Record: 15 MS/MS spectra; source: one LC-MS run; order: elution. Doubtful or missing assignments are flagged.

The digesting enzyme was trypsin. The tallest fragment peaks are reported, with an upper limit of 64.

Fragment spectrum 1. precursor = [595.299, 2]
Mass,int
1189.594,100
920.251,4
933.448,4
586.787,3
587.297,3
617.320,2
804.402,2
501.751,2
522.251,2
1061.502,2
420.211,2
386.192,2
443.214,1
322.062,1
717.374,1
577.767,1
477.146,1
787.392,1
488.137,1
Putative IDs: no reliable match

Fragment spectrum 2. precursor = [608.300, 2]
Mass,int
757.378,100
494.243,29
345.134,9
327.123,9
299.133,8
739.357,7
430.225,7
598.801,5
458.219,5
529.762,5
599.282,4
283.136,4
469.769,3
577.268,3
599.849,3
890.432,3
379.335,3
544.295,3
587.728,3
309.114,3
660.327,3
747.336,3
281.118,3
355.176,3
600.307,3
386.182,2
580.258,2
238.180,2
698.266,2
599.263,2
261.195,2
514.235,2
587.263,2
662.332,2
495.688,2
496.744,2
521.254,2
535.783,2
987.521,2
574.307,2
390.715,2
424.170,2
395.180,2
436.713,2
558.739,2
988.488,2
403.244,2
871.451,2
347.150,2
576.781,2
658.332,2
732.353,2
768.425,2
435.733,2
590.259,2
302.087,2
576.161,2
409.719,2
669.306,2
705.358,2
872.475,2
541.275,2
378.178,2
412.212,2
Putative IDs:
1. ADGTIPEEQVR with an M+1 precursor - 0.30
Explained peaks: 327.123 -> b4-18 | 345.134 -> b4 | 430.225 -> a5 | 435.733 -> y7^2+ | 458.219 -> b5 | 598.801 -> precursor-18^2+ | 599.282 -> precursor-17^2+ | 660.327 -> y5 | 739.357 -> y6-18 | 757.378 -> y6

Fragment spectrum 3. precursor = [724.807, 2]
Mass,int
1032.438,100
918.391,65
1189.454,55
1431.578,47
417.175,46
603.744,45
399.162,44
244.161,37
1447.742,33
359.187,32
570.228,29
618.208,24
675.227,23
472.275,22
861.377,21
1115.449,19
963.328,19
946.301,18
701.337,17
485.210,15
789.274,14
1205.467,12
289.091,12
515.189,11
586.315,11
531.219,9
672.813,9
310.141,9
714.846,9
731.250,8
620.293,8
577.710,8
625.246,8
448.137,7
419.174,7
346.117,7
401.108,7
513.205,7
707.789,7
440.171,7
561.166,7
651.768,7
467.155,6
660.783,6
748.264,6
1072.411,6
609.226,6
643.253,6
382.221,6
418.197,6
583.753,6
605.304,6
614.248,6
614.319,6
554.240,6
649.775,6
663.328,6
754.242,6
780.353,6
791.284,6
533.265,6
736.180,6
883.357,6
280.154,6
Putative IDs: no peptide assigned

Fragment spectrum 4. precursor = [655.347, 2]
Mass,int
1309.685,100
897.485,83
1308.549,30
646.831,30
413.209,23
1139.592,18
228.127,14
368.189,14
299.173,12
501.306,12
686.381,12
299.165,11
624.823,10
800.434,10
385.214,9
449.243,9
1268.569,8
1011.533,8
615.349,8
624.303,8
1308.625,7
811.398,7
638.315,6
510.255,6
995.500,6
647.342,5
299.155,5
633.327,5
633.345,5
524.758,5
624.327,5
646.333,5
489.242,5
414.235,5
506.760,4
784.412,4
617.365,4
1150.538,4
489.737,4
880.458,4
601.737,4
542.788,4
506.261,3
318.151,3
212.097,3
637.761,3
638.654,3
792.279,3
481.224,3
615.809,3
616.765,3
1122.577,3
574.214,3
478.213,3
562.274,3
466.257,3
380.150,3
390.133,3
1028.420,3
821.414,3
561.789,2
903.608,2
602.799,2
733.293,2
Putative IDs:
1. (+57.02)-IGANPNANGGVIR - 0.75
Explained peaks: 299.173 -> b3 | 385.214 -> a4 | 413.209 -> b4 | 449.243 -> y9^2+ | 501.306 -> y5 | 506.261 -> y10^2+ | 506.760 -> y10^2+ M+1 | 510.255 -> b5 | 561.789 -> y12-17^2+ | 615.349 -> y6 | 624.303 -> b6 | 646.333 -> precursor-18^2+ | 646.831 -> precursor-17^2+ | 686.381 -> y7 | 800.434 -> y8 | 880.458 -> y9-17 | 897.485 -> y9 | 1011.533 -> y10 | 1122.577 -> y12-17 | 1139.592 -> y12 | 1309.685 -> precursor

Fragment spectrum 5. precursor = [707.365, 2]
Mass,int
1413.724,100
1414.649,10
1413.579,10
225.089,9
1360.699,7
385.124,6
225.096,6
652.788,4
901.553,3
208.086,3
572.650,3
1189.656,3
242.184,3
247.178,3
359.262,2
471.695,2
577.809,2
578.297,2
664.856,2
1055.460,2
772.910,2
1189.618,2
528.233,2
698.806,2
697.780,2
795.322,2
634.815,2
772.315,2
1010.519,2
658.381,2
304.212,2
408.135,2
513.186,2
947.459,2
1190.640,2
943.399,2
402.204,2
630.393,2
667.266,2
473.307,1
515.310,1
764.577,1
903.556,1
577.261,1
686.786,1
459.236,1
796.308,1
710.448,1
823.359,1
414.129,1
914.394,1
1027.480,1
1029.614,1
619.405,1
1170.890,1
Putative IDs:
1. SHC(+57.02)QPGQFIIVK - 0.85
Formula: C63H100N18O17S; Calculated mass: 1412.7235 Da; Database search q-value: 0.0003
Explained peaks: 225.096 -> b2 | 359.262 -> y3 | 385.124 -> b3 | 471.695 -> b8^2+ | 513.186 -> b4 | 515.310 -> y9^2+ | 528.233 -> b9^2+ | 667.266 -> b6 | 795.322 -> b7 | 901.553 -> y8 | 1027.480 -> a9 | 1029.614 -> y9 | 1055.460 -> b9 | 1189.656 -> y10 | 1413.724 -> precursor

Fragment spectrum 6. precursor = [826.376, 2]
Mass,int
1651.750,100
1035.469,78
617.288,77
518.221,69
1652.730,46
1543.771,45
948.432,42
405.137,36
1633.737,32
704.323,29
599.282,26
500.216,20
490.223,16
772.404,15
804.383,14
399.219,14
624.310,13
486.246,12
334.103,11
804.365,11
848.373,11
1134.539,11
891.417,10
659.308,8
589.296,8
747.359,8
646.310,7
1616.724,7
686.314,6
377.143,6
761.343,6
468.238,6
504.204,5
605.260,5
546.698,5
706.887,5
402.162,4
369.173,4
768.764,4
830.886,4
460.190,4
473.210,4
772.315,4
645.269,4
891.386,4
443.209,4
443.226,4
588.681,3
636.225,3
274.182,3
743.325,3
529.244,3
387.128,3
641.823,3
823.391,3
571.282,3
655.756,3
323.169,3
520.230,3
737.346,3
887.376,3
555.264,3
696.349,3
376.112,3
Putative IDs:
1. SMN(+0.98)ALVSGSGTENEVR - 0.98
Formula: C65H110N20O28S; Calculated mass: 1650.7519 Da; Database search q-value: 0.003
Explained peaks: 274.182 -> y2 | 334.103 -> b3 | 377.143 -> a4 | 387.128 -> b4-18 | 399.219 -> int N(+0.98)ALV | 405.137 -> b4 | 500.216 -> b5-18 | 518.221 -> b5 | 589.296 -> a6 | 599.282 -> b6-18 | 617.288 -> b6 | 624.310 -> y12^2+ | 646.310 -> y5 | 686.314 -> b7-18 | 704.323 -> b7 | 743.325 -> b8-18 | 747.359 -> y6 | 761.343 -> b8 | 804.383 -> y7 | 848.373 -> b9 | 887.376 -> b10-18 | 891.417 -> y8 | 948.432 -> y9 | 1035.469 -> y10 | 1134.539 -> y11 | 1651.750 -> precursor

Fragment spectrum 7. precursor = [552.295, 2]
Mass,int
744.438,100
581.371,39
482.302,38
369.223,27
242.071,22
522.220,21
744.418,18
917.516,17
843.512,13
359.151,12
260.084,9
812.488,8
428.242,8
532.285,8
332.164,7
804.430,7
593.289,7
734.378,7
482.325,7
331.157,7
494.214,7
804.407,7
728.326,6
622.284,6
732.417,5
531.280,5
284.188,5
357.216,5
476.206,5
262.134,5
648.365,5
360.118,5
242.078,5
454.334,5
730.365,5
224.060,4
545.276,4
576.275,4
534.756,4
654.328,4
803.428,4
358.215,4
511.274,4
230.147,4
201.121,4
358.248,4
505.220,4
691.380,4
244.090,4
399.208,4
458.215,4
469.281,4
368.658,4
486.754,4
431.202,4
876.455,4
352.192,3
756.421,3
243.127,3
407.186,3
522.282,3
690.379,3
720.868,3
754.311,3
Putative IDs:
1. DSGVYVLPPR with an M+1 precursor - 0.99
Formula: C50H79N13O15; Calculated mass: 1101.5819 Da; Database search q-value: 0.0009
Explained peaks: 242.078 -> b3-18 | 260.084 -> b3 | 331.157 -> a4 | 352.192 -> y3-17 | 359.151 -> b4 | 369.223 -> y3 | 482.302 -> y4 | 522.220 -> b5 | 581.371 -> y5 | 734.378 -> b7 | 744.438 -> y6 | 843.512 -> y7

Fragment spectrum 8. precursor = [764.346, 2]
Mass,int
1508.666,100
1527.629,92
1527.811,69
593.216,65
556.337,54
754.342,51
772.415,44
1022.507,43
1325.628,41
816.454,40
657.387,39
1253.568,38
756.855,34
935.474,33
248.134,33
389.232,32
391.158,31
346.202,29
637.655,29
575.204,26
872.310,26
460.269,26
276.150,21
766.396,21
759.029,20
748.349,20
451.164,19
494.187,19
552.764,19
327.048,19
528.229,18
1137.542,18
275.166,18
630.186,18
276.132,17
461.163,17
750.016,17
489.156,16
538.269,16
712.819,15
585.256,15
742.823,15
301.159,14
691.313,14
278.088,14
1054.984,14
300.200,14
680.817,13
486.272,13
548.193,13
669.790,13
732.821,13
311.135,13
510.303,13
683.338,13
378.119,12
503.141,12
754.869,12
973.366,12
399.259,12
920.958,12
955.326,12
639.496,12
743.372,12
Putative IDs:
1. (+57.02)-AFDDSYDTPIAAGK - 0.70
Explained peaks: 248.134 -> a2 | 275.166 -> y3 | 276.132 -> b2 | 346.202 -> y4 | 391.158 -> b3 | 556.337 -> y6 | 575.204 -> b5-18 | 593.216 -> b5 | 657.387 -> y7 | 691.313 -> y13-18^2+ | 772.415 -> y8 | 935.474 -> y9 | 1022.507 -> y10 | 1137.542 -> y11

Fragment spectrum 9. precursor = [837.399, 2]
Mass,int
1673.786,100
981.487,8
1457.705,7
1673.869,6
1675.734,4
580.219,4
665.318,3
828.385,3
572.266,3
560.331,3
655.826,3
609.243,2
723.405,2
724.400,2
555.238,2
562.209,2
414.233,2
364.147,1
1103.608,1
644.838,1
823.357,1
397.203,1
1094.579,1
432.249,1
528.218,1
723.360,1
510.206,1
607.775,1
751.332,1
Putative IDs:
1. SEFDTLAEYKEDVK - 0.80
Explained peaks: 364.147 -> b3 | 562.209 -> b5-18 | 580.219 -> b5 | 655.826 -> y11^2+ | 828.385 -> precursor-18^2+ | 981.487 -> y8 | 1094.579 -> y9 | 1457.705 -> y12 | 1673.786 -> precursor

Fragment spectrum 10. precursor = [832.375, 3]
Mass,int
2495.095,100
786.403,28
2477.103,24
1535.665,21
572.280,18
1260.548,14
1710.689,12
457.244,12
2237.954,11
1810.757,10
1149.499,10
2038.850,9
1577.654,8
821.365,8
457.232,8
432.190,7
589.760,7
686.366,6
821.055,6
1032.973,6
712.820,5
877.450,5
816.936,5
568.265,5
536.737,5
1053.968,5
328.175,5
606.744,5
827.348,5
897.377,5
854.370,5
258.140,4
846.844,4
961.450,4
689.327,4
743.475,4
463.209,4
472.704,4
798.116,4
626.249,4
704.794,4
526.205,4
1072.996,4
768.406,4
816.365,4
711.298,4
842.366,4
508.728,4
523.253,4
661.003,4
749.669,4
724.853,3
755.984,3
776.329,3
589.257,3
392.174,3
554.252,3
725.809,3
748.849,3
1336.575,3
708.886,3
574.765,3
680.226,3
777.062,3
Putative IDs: unknown

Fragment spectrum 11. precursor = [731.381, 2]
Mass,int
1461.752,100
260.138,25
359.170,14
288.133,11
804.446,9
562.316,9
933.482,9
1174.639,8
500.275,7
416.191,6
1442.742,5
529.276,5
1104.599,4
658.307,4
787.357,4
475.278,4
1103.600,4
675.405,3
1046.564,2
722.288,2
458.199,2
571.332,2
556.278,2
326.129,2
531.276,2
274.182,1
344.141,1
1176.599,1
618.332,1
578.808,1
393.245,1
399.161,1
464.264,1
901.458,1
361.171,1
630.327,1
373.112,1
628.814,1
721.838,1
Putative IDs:
1. (+43.01)-MIAGLEEISGGTLK - 0.90
Formula: C62H108N16O22S; Calculated mass: 1460.7545 Da; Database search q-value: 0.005
Explained peaks: 260.138 -> a2 | 288.133 -> b2 | 359.170 -> b3 | 416.191 -> b4 | 475.278 -> y5 | 529.276 -> b5 | 562.316 -> y6 | 578.808 -> y12-18^2+ | 630.327 -> a6 | 658.307 -> b6 | 675.405 -> y7 | 787.357 -> b7 | 804.446 -> y8 | 933.482 -> y9 | 1046.564 -> y10 | 1103.600 -> y11 | 1104.599 -> y11 M+1 | 1174.639 -> y12 | 1461.752 -> precursor

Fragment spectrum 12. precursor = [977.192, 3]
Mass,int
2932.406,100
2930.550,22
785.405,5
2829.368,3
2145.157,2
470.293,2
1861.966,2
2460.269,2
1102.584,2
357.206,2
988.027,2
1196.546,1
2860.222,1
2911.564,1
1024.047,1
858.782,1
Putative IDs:
1. SGIVLPGQAQEKPQQ(+0.98)AEVIAVGPGGVVDGK - 0.15
2. SGIVLPGQAQEKPQ(+0.98)QAEVIAVGPGGVVDGK - 0.15
3. SGIVLPGQAQ(+0.98)EKPQQAEVIAVGPGGVVDGK - 0.15
4. SGIVLPGQ(+0.98)AQEKPQQAEVIAVGPGGVVDGK - 0.15
The peaks do not settle the modification site.
Explained peaks, assuming the first: 470.293 -> b5 | 785.405 -> y9 | 988.027 -> b19^2+ | 1861.966 -> b18 | 2145.157 -> b21 | 2460.269 -> y25

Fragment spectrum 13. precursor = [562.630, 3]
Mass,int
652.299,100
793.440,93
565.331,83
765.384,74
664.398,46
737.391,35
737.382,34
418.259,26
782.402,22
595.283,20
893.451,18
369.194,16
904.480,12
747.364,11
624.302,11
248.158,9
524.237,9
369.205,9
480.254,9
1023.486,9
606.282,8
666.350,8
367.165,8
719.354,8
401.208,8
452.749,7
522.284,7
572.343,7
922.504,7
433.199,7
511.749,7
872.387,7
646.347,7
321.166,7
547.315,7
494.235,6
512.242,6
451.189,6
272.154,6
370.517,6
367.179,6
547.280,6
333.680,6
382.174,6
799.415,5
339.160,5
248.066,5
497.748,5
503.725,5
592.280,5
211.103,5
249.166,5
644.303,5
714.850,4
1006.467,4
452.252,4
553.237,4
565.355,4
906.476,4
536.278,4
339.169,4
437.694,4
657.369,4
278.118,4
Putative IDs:
1. ASAHLDGLQEVFGLTK - 0.99
Formula: C75H120N20O24; Calculated mass: 1684.8784 Da; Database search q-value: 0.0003
Explained peaks: 248.158 -> y2 | 367.165 -> b4 | 418.259 -> y4 | 452.252 -> y8-18^2+ | 480.254 -> b5 | 511.749 -> b10^2+ | 547.315 -> y5-18 | 565.331 -> y5 | 595.283 -> b6 | 624.302 -> a7 | 652.299 -> b7 | 664.398 -> y6 | 737.391 -> a8 | 747.364 -> b8-18 | 765.384 -> b8 | 793.440 -> y7 | 799.415 -> y15-17^2+ | 893.451 -> b9 | 904.480 -> y8-17

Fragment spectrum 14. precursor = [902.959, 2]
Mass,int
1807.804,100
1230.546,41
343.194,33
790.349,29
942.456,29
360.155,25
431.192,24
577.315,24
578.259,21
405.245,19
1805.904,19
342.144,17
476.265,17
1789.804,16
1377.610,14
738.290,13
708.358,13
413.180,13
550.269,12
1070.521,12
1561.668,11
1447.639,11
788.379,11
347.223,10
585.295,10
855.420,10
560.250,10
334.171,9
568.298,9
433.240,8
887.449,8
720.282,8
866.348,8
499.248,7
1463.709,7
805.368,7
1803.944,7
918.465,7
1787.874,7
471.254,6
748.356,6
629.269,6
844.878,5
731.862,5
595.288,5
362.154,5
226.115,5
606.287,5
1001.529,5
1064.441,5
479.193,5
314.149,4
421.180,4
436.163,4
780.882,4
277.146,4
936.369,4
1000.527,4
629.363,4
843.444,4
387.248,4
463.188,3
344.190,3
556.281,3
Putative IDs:
1. YIGVPVEEIGYNQPAGV - 0.90
Formula: C83H125N19O26; Calculated mass: 1803.9043 Da; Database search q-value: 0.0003
Explained peaks: 334.171 -> b3 | 343.194 -> y4 | 405.245 -> a4 | 433.240 -> b4 | 471.254 -> y5 | 585.295 -> y6 | 629.363 -> b6 | 748.356 -> y7 | 805.368 -> y8 | 887.449 -> b8 | 918.465 -> y9 | 1000.527 -> b9 | 1001.529 -> b9 M+1

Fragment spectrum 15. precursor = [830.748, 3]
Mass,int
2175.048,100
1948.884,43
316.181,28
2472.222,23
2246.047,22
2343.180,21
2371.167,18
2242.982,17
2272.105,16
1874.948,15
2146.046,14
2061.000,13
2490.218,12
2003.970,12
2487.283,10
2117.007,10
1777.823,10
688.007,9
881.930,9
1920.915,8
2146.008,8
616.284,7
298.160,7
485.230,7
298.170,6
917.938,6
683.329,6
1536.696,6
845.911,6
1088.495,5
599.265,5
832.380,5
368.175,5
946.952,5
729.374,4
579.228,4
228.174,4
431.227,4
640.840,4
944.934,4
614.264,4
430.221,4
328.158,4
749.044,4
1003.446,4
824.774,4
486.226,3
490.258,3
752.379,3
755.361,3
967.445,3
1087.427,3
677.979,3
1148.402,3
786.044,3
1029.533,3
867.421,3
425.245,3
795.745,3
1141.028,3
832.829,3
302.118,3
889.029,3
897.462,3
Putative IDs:
1. ILPEQQGDFEKLYEALEGNPVT - 0.85
Formula: C112H172N26O38; Calculated mass: 2489.2326 Da; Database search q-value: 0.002
Explained peaks: 298.170 -> y3-18 | 316.181 -> y3 | 430.221 -> y4 | 599.265 -> y6-17 | 616.284 -> y6 | 729.374 -> y7 | 755.361 -> y20^3+ | 845.911 -> b14^2+ | 946.952 -> y17-17^2+ | 1874.948 -> b16 | 2003.970 -> b17 | 2061.000 -> b18 | 2175.048 -> b19 | 2246.047 -> y20-18 | 2272.105 -> b20 | 2343.180 -> a21 | 2371.167 -> b21 | 2490.218 -> precursor